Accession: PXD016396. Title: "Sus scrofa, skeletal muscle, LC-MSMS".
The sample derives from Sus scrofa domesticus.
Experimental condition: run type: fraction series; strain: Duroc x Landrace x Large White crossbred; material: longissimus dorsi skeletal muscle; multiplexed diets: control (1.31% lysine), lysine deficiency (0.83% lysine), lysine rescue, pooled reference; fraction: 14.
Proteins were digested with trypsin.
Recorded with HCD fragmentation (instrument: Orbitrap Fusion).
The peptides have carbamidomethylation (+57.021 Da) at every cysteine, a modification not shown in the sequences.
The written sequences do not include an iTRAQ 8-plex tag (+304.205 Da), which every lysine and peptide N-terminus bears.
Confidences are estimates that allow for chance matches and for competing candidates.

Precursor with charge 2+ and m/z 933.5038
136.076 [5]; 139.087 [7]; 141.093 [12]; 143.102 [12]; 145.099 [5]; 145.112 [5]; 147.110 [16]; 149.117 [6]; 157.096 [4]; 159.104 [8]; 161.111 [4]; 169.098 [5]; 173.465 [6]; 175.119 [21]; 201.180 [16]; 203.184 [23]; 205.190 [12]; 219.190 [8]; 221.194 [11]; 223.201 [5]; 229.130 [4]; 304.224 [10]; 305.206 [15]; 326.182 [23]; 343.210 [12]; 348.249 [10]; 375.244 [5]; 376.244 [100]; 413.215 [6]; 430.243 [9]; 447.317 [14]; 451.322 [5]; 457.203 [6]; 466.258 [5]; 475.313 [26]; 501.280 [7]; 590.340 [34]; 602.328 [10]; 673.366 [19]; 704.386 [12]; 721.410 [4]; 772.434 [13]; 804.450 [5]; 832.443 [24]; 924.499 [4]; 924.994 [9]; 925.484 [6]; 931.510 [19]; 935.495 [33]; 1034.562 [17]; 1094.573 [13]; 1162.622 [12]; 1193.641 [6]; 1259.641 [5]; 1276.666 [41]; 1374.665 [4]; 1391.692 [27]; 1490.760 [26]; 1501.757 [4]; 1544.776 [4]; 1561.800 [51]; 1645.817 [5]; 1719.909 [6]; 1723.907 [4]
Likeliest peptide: AVDNQVYVATASPAR - near certain
Modified residues: only the fixed ones
Precursor mass error: -1.0 ppm
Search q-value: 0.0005
Order taken from the database: P13-A14
Peak labels: {"y1": 175.119, "y3": 343.210, "y4": 430.243, "y5": 501.280, "y6": 602.328, "y7": 673.366, "y8": 772.434, "y9": 935.495, "y10": 1034.562, "y11": 1162.622, "y12": 1276.666, "y13": 1391.692, "y14": 1490.760, "b1": 376.244, "b2": 475.313, "b3": 590.340, "b4": 704.386, "b5": 832.443, "b6": 931.510, "b7": 1094.573, "b8": 1193.641, "y2-NH3": 229.130, "y3-NH3": 326.182, "y4-NH3": 413.215, "y12-NH3": 1259.641, "y13-NH3": 1374.665, "a1": 348.249, "a2": 447.317, "a5": 804.450, "prec-H2O^2": 924.499, "prec-NH3^2": 924.994, "internal-PA": 169.098, "internal-VDNQ": 457.203, "imm Y": 136.076}